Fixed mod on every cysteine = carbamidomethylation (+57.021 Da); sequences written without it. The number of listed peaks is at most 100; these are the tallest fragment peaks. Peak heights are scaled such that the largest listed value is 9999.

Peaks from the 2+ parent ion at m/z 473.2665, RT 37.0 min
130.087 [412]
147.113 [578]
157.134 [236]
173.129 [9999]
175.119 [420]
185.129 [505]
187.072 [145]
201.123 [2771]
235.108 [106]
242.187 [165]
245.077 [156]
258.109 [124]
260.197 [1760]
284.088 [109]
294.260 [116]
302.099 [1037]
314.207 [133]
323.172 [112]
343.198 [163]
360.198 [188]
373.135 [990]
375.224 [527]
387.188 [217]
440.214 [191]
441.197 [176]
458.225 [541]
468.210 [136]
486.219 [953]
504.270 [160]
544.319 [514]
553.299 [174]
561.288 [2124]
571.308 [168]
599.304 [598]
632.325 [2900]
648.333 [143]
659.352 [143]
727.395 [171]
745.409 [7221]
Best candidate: TVLAGEDLK (99%)
PTMs: none
Matched intensity: 87%
Cleavages seen: 7 of 8
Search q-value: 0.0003
Precursor neutral mass: 944.518 Da
Termini: one end was not made by the enzyme
Order taken from the database: T1-V2
Fragment assignments:
y1+ 147.113
y2+ 260.197
y3+ 375.224
y4+ 504.270
y5+ 561.288
y6+ 632.325
y7+ 745.409
b2+ 201.123
b3+ 314.207
b6+ 571.308
y1-NH3+ 130.087
y2-H2O+ 242.187
y7-H2O+ 727.395
b6-H2O+ 553.299
a2+ 173.129
internal-LA-CO 157.134
internal-LA 185.129
internal-GE 187.072
internal-ED 245.077
internal-AGE 258.109
internal-GED-H2O 284.088
internal-GED 302.099
internal-AGED 373.135

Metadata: Sample source (organism): Mus musculus. Experimental condition: material: soleus muscle fiber sarcoplasm, laser-microdissected; extract: tryptic digest. The digest was prepared with trypsin. Run on Q Exactive.